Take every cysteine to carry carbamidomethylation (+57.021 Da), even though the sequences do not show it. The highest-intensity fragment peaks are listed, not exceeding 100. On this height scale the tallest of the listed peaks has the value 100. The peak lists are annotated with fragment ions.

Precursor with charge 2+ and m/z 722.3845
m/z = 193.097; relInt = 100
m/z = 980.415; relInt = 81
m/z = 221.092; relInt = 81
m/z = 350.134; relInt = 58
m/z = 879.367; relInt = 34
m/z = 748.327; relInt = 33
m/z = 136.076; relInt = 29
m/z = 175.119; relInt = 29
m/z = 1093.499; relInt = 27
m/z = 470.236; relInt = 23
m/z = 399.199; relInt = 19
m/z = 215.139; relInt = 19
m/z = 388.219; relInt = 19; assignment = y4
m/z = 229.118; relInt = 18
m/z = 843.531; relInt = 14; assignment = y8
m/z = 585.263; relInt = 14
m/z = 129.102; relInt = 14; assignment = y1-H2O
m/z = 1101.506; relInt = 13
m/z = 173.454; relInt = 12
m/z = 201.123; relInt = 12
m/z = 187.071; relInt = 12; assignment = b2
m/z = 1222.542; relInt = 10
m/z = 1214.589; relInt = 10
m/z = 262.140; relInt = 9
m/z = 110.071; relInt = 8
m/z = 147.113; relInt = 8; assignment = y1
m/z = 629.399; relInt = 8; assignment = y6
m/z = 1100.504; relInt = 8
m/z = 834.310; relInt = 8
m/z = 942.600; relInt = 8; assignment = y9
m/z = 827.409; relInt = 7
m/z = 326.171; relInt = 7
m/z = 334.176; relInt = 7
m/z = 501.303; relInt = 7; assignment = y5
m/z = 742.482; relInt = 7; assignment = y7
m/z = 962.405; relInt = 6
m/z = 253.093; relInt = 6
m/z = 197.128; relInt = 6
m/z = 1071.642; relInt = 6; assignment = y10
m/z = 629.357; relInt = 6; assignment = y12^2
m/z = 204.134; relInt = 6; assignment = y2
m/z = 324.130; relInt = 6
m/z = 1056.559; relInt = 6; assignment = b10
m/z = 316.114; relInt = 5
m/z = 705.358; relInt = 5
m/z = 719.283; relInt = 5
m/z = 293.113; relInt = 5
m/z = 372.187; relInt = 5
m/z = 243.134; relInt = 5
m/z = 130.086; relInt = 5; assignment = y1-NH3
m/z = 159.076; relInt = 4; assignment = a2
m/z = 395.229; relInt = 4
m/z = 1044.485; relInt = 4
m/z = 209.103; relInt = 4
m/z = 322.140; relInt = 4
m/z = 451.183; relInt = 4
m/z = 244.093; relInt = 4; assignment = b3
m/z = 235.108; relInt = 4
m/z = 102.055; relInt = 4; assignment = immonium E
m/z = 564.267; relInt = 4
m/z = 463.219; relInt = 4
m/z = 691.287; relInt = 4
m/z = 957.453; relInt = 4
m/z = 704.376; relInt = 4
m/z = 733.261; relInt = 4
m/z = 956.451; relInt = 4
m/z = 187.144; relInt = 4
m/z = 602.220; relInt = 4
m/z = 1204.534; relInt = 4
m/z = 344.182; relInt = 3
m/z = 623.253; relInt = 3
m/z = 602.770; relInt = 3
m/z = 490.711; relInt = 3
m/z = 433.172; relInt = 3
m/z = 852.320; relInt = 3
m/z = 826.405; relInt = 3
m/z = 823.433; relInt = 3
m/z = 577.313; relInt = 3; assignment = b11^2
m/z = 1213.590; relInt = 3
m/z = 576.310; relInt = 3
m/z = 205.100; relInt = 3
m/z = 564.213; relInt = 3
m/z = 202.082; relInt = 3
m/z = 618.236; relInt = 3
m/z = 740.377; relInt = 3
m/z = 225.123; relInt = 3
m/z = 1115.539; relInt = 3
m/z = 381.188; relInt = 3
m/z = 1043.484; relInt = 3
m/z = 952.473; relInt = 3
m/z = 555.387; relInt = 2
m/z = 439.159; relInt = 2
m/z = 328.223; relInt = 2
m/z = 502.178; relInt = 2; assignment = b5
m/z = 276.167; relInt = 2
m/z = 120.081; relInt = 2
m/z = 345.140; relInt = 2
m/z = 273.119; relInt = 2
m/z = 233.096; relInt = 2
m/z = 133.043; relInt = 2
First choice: GEGEEVTIKLPSGK
Match probability: 90%
Close rivals: none
Formula: C62H106N16O23 | Error: -5.0 ppm | Matched intensity: 14% | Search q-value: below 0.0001 | Protein: Transcription elongation factor GreA (greA, A0AA86AJ97) | Residues: 135-148 | Neutral mass: 1442.754 Da
Probably mixed in: GYEITMYDAHDK (2+, m/z 721.82): 221.092 b2, 262.140 y2, 350.134 b3, 399.199 y3, 463.219 b4, 470.236 y4, 564.267 b5, 585.263 y5, 748.327 y6, 879.367 y7, 980.415 y8, 1093.499 y9, 1222.542 y10

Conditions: Organisms in this study: Sulfurospirillum multivorans and Sulfurospirillum cavolei NBRC 109482. Experimental condition: material: cells; extract: crude extract, short SDS gel cleanup. Proteolytic enzyme: trypsin. Setup: Orbitrap Fusion, HCD.